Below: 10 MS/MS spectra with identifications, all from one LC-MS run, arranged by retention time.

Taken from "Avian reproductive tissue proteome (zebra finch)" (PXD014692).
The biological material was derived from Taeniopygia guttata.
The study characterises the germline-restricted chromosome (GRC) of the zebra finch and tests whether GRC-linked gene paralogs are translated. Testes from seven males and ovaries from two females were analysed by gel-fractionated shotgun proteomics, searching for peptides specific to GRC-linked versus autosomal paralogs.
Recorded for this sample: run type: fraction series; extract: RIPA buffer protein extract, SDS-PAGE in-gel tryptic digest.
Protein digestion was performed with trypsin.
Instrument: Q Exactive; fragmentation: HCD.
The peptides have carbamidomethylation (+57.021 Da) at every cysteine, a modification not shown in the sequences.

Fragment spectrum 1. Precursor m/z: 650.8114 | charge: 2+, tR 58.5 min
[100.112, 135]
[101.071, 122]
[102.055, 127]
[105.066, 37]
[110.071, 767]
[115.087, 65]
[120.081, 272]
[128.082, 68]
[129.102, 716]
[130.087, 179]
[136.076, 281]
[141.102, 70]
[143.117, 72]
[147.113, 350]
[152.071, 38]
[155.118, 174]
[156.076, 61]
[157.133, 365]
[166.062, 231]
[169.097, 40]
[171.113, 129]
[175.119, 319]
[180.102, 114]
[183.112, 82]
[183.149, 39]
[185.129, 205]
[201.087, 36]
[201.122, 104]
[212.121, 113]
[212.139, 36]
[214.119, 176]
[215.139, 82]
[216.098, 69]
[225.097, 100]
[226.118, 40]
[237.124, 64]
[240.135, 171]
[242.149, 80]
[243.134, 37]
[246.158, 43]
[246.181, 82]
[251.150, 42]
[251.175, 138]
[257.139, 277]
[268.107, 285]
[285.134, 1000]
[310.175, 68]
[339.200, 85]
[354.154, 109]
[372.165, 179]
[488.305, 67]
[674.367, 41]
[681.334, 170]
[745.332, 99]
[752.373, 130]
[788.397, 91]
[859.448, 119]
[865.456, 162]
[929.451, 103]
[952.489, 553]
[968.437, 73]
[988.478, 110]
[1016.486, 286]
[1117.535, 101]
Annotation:
175.12: y(1) +R
745.33: y(5)
929.45: y(7) +LA
1016.49: y(8) +S
285.13: b(2) +FH
372.17: b(3) +S
681.33: y(5)-64
752.37: y(6)-64
865.46: y(7)-64
952.49: y(8)-64
354.15: b(3)-18
257.14: a(2)
110.07: imm H
120.08: imm F
136.08: imm Y
ID: FHSLAPM[Oxidation]YYR
Chance of being right: 90%
Elemental formula: C61H85N15O15S
Bonds covered: 4 of 9
From protein: RAB31, member RAS onco family (RAB31, A0A674GM90)
Order taken from the database: F1-H2, L4-A5, P6-Y9

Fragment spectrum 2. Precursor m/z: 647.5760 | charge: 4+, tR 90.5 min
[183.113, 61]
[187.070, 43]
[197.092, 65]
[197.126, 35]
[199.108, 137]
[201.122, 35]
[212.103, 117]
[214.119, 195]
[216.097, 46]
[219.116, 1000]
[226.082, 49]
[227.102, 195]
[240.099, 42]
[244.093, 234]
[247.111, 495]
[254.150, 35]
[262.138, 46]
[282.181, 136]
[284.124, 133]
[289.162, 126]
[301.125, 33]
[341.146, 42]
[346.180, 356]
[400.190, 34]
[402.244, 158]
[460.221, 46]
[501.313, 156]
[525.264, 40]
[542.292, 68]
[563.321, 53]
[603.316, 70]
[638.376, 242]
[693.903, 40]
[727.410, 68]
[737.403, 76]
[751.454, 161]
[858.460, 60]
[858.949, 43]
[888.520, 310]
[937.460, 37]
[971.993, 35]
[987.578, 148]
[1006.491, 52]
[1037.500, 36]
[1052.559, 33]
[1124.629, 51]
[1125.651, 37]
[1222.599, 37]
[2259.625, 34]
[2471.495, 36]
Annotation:
289.16: y(3) +GGR
402.24: y(4) +L
501.31: y(5) +V
638.38: y(6) +H
751.45: y(7) +L
888.52: y(8) +H
987.58: y(9) +V
1124.63: y(10) +H
693.90: y(12)^2 +VY
737.40: y(13)^2 +S
858.46: y(16)^2 +GGQ
247.11: b(2) +M[Oxidation]V
346.18: b(3) +V
460.22: b(4) +N
183.11: b(2)-64
282.18: b(3)-64
525.26: b(5)-64
219.12: a(2)
187.07: internal-EG
199.11: internal-PE-28
214.12: internal-VN
216.10: internal-QS
226.08: internal-NE-18
227.10: internal-PE
244.09: internal-NE
284.12: internal-EGP
341.15: internal-GPEG
ID: M[Oxidation]VVNEGPEGGQSVYHVHLHVLGGR
Chance of being right: 99%
Elemental formula: C112H175N35O34S
Bonds covered: 14 of 23
Order taken from the database: M1-V2, E5-E8, G9-Q11, V13-Y14, G22-R24

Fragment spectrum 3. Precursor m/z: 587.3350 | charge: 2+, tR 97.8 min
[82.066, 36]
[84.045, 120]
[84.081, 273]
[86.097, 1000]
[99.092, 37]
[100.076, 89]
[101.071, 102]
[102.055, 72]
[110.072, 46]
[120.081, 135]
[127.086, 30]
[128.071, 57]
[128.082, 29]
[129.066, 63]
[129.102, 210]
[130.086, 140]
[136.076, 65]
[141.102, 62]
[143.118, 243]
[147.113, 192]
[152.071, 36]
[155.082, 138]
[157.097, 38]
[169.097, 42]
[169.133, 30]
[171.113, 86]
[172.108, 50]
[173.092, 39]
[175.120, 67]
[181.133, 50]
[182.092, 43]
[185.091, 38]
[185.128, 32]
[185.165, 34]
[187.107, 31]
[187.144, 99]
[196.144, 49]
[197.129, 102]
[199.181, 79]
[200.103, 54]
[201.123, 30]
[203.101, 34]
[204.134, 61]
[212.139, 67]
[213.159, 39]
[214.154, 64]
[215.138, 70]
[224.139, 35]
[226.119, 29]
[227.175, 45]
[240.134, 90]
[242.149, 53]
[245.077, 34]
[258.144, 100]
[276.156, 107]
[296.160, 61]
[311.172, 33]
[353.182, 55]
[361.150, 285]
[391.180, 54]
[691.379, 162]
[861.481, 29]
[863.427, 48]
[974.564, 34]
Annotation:
147.11: y(1) +K
691.38: y(7)
861.48: y(9) +GI
974.56: y(10) +L
200.10: b(2) +QA
129.10: y(1)-18
130.09: y(1)-17
182.09: b(2)-18
296.16: b(3)-17
353.18: b(4)-17
101.07: a(1)
172.11: a(2)
240.13: internal-PAA
242.15: internal-ALG
311.17: internal-PAAA
84.05: imm Q-17
84.08: imm K-17
86.10: imm L/I
120.08: imm F
ID: QALGIPAAASFK
Chance of being right: 90%
Elemental formula: C54H88N14O15
Bonds covered: 4 of 11
From protein: Bifunctional purine biosynthesis protein ATIC (ATIC, H0YXN8)
Order taken from the database: Q1-A2, G4-I5, P6-F11

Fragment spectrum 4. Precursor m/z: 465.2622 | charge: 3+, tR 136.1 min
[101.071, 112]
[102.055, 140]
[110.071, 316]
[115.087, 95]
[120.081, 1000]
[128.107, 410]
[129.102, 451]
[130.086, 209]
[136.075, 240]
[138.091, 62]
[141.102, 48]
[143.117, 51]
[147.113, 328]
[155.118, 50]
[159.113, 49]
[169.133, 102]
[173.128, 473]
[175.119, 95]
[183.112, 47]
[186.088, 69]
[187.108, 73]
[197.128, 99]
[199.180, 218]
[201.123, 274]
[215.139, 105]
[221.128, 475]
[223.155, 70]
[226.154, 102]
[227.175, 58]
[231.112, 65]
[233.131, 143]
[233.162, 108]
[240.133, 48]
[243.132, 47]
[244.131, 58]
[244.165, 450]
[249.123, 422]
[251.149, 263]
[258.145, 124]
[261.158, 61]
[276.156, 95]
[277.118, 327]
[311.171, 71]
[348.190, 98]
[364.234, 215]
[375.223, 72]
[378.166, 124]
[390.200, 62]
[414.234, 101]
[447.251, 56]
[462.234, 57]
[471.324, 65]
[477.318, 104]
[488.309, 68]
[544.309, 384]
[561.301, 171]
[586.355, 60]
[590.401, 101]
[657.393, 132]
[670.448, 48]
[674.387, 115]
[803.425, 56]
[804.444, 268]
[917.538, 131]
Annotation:
147.11: y(1) +K
244.17: y(2) +P
471.32: y(4) +KV
586.36: y(5) +D
657.39: y(6) +A
917.54: y(8) +LF
201.12: b(2) +VT
348.19: b(3) +F
129.10: y(1)-18
130.09: y(1)-17
226.15: y(2)-18
183.11: b(2)-18
173.13: a(2)
378.17: internal-TFE
390.20: internal-FEL
414.23: internal-ADKV
462.23: internal-FADK
102.06: imm E
120.08: imm F
ID: VTFELFADKVPK
Chance of being right: 99%
Elemental formula: C67H104N14O18
Bonds covered: 8 of 11
Order taken from the database: V1-T2, L5-F6, K9-V10

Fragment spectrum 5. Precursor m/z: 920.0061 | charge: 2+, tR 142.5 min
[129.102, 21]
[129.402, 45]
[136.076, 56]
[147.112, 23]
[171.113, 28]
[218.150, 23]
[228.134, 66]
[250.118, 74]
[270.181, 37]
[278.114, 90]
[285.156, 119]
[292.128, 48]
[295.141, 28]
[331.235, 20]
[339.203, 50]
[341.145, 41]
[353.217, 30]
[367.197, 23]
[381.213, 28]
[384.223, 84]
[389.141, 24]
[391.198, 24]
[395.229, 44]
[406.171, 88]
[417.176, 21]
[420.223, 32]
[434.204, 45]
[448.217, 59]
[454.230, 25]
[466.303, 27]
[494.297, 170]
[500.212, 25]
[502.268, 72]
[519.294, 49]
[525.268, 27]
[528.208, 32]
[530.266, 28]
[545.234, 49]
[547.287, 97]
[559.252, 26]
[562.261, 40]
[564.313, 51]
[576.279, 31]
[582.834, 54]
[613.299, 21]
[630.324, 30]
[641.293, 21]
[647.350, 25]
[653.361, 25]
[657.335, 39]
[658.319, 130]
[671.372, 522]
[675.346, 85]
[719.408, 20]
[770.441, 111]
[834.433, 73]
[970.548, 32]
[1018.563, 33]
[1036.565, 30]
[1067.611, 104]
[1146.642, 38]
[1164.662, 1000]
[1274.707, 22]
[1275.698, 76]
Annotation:
147.11: y(1) +K
218.15: y(2) +A
331.24: y(3) +L
671.37: y(7)
770.44: y(8) +V
970.55: y(10) +TV
1067.61: y(11) +P
1164.66: y(12) +P
582.83: y(12)^2
270.18: b(3) +VGI
384.22: b(4) +N
547.29: b(5) +Y
675.35: b(6) +Q
653.36: y(7)-18
1146.64: y(12)-18
1274.71: y(13)-18
1275.70: y(13)-17
367.20: b(4)-17
657.34: b(6)-18
658.32: b(6)-17
129.10: a(2)
519.29: a(5)
647.35: a(6)
171.11: internal-GI
228.13: internal-IN
250.12: internal-NY-28
278.11: internal-NY
285.16: internal-GIN
292.13: internal-YQ
341.15: internal-PGAD
353.22: internal-VVPG
391.20: internal-INY
395.23: internal-PPTV
406.17: internal-NYQ
448.22: internal-GINY
454.23: internal-PGADL
494.30: internal-PPTVV
525.27: internal-PGADLA
136.08: imm Y
ID: VGINYQPPTVVPGADLAK
Chance of being right: 99%
Elemental formula: C84H135N21O25
Bonds covered: 11 of 17
From protein: Tubulin alpha chain (LOC100229371, A0A674GS85)
Order taken from the database: V1-I3, T9-V10, P12-D15

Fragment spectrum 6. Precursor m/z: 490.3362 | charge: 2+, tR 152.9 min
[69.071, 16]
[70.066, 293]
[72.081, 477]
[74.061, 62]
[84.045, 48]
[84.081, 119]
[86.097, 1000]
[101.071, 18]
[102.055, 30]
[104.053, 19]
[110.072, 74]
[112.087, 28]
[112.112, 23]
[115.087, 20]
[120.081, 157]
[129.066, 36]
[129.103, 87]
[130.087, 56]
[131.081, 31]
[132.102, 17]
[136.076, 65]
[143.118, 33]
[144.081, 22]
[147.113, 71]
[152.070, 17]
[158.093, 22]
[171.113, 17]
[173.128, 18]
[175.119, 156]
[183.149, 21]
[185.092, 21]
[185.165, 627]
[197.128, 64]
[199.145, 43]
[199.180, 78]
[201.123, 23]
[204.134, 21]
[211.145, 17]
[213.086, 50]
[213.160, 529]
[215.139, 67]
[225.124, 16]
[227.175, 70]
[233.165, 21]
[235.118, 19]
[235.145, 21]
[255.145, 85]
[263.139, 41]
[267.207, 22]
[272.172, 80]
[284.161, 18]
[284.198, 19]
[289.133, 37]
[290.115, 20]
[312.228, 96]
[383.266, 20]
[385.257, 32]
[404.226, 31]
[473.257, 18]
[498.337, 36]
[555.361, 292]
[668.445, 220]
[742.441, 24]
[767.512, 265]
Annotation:
175.12: y(1) +R
272.17: y(2) +P
385.26: y(3) +L
498.34: y(4) +L
555.36: y(5) +G
668.45: y(6) +L
767.51: y(7) +V
213.16: b(2) +VI
312.23: b(3) +V
158.09: y(1)-17
255.15: y(2)-17
185.17: a(2)
143.12: internal-LG-28
171.11: internal-LG
183.15: internal-LP-28
199.18: internal-LL-28
211.15: internal-LP
227.18: internal-LL
284.20: internal-LGL
383.27: internal-IVLG
70.07: imm P
72.08: imm V
86.10: imm L/I
112.09: imm R-17
ID: VIVLGLLPR
Chance of being right: 99%
Elemental formula: C47H86N12O10
Bonds covered: 7 of 8
From protein: Platelet-activating factor acetylhydrolase IB subunit alpha2 (PAFAH1B2, A0A674HVP3)
Order taken from the database: V1-I2

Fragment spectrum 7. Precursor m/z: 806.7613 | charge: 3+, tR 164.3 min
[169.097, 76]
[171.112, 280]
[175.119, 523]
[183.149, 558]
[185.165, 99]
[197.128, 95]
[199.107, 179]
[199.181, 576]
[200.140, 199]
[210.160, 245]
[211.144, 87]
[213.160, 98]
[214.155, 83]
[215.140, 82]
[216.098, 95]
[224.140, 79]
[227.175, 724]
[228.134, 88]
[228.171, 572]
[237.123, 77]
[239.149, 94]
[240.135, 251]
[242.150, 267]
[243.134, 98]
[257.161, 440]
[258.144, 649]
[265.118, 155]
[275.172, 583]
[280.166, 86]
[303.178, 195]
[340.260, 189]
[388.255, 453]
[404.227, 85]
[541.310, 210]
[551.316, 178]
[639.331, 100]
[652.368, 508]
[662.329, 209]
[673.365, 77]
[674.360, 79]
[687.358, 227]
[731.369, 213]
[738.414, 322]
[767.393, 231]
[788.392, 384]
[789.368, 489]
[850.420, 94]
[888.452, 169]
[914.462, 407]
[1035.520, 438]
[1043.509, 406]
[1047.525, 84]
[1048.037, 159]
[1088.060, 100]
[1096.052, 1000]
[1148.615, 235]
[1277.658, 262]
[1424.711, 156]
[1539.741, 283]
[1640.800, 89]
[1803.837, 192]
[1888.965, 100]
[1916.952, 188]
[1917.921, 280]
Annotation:
275.17: y(2) +QK
388.26: y(3) +I
551.32: y(4) +Y
652.37: y(5) +T
767.39: y(6) +D
914.46: y(7) +F
1043.51: y(8) +E
1047.53: y(17)^2
1096.05: y(18)^2 +P
228.17: b(2) +KV
257.16: y(2)-18
258.14: y(2)-17
210.16: b(2)-18
211.14: b(2)-17
541.31: internal-PTVSR
ID: KVPTVSRPYSFIEFDTYIQK
Chance of being right: 90%
Elemental formula: C114H172N26O32
Bonds covered: 9 of 19
From protein: Vesicle-trafficking protein SEC22b (SEC22B, A0A674G831)
Order taken from the database: K1-V2, T4-I12, Q19-K20

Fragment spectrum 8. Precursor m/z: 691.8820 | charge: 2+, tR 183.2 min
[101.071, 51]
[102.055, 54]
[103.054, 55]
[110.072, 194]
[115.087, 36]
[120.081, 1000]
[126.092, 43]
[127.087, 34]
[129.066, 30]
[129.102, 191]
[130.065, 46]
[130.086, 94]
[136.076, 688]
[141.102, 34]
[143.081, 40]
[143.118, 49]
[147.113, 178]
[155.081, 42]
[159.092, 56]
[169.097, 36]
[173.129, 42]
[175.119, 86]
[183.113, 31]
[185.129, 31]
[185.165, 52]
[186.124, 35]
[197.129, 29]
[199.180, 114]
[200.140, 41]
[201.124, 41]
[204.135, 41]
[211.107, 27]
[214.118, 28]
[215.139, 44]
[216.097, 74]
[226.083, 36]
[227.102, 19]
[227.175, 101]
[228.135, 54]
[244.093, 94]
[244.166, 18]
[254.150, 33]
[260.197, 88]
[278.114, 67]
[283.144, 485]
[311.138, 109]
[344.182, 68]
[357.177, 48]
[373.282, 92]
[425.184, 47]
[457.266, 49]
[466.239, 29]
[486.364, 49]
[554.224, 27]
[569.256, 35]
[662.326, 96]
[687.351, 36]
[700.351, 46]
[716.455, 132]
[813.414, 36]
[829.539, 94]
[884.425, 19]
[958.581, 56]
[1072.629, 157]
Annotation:
147.11: y(1) +K
260.20: y(2) +L
373.28: y(3) +L
486.36: y(4) +I
716.46: y(6) +TE
829.54: y(7) +L
958.58: y(8) +E
1072.63: y(9) +N
311.14: b(2) +FY
425.18: b(3) +N
554.22: b(4) +E
129.10: y(1)-18
130.09: y(1)-17
283.14: a(2)
197.13: internal-LT-18
199.18: internal-IL-28
215.14: internal-LT
216.10: internal-NE-28
226.08: internal-NE-18
227.18: internal-IL
244.09: internal-NE
278.11: internal-YN
344.18: internal-ELT
357.18: internal-NEL
457.27: internal-LTEI
102.06: imm E
120.08: imm F
136.08: imm Y
ID: FYNELTEILLK
Chance of being right: 99%
Elemental formula: C66H103N13O19
Bonds covered: 8 of 10
From protein: Programmed cell death 6-interacting protein (PDCD6IP, H0YU13)
Order taken from the database: F1-Y2, T6-E7

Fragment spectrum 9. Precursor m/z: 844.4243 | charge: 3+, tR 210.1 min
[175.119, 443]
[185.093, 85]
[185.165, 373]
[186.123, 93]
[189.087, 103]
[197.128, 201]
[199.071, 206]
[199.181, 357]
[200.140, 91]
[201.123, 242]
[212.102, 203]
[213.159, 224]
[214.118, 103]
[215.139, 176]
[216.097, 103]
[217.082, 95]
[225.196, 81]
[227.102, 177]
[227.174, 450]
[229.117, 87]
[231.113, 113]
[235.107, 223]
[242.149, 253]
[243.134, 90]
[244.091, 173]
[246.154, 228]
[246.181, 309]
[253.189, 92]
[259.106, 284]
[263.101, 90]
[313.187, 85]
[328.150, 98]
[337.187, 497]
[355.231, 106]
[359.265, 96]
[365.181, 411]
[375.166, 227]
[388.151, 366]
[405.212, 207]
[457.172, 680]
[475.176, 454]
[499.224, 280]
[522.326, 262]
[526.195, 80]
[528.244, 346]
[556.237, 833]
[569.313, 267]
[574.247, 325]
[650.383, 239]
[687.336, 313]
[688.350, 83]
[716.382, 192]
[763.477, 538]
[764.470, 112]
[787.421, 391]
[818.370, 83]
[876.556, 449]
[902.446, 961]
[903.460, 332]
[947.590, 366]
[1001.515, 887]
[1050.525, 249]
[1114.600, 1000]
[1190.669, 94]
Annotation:
246.18: y(2) +VK
359.27: y(3) +I
522.33: y(4) +Y
650.38: y(5) +Q
763.48: y(6) +L
876.56: y(7) +L
947.59: y(8) +A
1190.67: y(10) +DQ
189.09: b(2) +ST
475.18: b(5) +NGD
457.17: b(5)-18
818.37: b(8)-18
244.09: internal-GGE
313.19: internal-QAL
355.23: internal-LLQ
405.21: internal-LQY
ID: STNGDTFLGGEDFDQALLQYIVK
Chance of being right: 90%
Elemental formula: C113H171N27O39
Bonds covered: 10 of 22
From protein: Stress-70 protein, mitochondrial (HSPA9, H0ZX08)
Order taken from the database: S1-T2, N3-D5, T6-F13, D14-Q15, V22-K23

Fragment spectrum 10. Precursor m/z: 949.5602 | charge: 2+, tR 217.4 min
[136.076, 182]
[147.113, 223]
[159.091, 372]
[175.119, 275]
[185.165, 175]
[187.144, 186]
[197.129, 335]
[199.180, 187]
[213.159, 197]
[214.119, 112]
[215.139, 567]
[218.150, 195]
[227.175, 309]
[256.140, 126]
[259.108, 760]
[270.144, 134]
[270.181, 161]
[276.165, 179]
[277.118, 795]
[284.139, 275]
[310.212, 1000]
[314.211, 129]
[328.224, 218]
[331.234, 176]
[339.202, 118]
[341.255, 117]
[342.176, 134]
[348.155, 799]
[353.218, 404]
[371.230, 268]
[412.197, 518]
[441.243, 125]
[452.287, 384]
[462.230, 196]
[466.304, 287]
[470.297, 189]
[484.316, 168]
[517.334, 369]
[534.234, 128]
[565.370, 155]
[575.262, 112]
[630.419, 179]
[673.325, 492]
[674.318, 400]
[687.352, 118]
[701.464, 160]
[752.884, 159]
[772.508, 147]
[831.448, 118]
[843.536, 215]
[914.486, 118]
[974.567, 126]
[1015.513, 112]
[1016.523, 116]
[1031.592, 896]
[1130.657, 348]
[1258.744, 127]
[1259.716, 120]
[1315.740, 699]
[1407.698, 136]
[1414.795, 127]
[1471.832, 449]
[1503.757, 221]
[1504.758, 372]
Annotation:
147.11: y(1) +K
218.15: y(2) +A
331.23: y(3) +L
517.33: y(5) +SV
630.42: y(6) +I
843.54: y(9) +AAA
974.57: y(10) +M
1031.59: y(11) +G
1130.66: y(12) +V
1315.74: y(14) +GQ
1471.83: y(16) +GV
215.14: b(2) +IT
328.22: b(3) +I
484.32: b(5) +VG
314.21: y(3)-17
197.13: b(2)-18
310.21: b(3)-18
466.30: b(5)-18
565.37: b(6)-18
187.14: a(2)
185.17: internal-IV-28
213.16: internal-IV
214.12: internal-GVG
270.18: internal-IVG
342.18: internal-GVGQ
371.23: internal-TIVG
ID: ITIVGVGQVGMAAAISVLAK
Chance of being right: 99%
Elemental formula: C85H152N22O24S
Bonds covered: 14 of 19
Order taken from the database: I1-T2, G7-Q8, S16-V17